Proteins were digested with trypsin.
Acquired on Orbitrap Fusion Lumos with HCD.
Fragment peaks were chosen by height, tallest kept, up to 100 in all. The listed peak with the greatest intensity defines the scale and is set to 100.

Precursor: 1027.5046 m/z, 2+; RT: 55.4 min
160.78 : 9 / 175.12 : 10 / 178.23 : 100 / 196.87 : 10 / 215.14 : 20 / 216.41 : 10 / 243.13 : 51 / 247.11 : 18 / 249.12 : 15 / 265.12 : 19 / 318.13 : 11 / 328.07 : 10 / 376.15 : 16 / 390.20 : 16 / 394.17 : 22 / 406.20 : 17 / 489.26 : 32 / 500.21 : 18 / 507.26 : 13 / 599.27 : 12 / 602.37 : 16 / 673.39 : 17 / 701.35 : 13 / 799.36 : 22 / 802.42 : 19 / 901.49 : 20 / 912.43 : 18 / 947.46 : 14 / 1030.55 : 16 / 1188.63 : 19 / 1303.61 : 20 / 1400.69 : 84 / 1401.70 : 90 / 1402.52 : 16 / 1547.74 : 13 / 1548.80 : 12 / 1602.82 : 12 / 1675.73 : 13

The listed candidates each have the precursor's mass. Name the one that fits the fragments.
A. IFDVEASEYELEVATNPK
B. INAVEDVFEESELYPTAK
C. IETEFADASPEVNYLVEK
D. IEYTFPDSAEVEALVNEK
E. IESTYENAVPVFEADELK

Pick D, IEYTFPDSAEVEALVNEK. Matched ions (b and y): 0 for A, 0 for B, 1 for C, 11 for D and 1 for E.

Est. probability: 99%
Ions assigned: y3 at 390.20 | y6 at 673.39 | y7 at 802.42 | y8 at 901.49 | y9 at 1030.55 | y11 at 1188.63 | y12 at 1303.61 | y13 at 1400.69 | y14 at 1547.74 | b2 at 243.13 | b3 at 406.20 | y9-NH3 2+ at 507.26 | a2 at 215.14 | y13 M+1 at 1401.70